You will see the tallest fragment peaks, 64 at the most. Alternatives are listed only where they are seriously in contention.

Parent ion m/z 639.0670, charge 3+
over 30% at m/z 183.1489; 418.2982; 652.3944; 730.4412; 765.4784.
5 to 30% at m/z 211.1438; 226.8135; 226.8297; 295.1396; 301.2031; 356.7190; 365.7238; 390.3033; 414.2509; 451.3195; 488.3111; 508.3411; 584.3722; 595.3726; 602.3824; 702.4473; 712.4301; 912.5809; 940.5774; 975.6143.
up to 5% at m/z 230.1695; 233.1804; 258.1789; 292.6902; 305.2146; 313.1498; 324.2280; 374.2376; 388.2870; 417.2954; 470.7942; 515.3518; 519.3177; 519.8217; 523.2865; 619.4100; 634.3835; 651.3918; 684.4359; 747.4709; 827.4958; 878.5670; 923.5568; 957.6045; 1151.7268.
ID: [+304.2071]-LPSQPLPIIGSGK[+304.2071]
P(correct): 0.99
Formula: C76[13C]14H153N17[15N]4O23
Monoisotopic mass: 1914.1799 Da
Error: -0.4 ppm
Share of listed intensity explained: 84%
Cleavages seen: 12 of 12
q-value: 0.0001
Marked peaks:
- 183.1489: internal PL-CO
- 211.1438: internal PL
- 295.1396: internal PSQ-H2O
- 305.2146: tag ion
- 313.1498: internal PSQ
- 324.2280: internal LPI
- 374.2376: y5-H2O^2+
- 390.3033: a1
- 418.2982: b1
- 451.3195: y1
- 488.3111: y7^2+
- 508.3411: y2
- 515.3518: b2
- 523.2865: internal PSQPL
- 584.3722: b3-H2O
- 595.3726: y3
- 602.3824: b3
- 634.3835: y4-H2O
- 652.3944: y4
- 702.4473: a4
- 712.4301: b4-H2O
- 730.4412: b4
- 747.4709: y5-H2O
- 765.4784: y5
- 827.4958: b5
- 878.5670: y6
- 912.5809: a6
- 923.5568: b6-NH3
- 940.5774: b6
- 957.6045: y7-H2O
- 975.6143: y7

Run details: Proteins were cut into peptides with trypsin. The peptides were measured on Orbitrap Fusion Lumos.